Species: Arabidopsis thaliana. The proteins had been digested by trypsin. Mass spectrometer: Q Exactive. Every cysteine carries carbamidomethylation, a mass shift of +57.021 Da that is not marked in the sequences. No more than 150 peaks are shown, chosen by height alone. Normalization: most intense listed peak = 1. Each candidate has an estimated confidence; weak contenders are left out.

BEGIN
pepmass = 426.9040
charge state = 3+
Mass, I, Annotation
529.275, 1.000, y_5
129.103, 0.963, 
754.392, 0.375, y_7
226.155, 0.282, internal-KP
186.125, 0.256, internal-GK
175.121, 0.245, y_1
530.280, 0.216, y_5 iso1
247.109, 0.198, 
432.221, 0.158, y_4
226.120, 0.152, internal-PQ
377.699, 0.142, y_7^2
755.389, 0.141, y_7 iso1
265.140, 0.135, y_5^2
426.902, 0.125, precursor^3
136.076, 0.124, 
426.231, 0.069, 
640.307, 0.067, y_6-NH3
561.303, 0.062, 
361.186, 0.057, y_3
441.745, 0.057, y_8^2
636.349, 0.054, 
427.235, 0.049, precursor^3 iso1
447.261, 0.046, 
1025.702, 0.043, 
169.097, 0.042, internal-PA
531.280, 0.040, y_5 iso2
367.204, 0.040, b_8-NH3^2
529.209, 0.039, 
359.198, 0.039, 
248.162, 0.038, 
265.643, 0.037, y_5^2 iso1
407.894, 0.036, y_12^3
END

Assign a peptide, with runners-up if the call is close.
GGGKPKPQPAADR [0.99]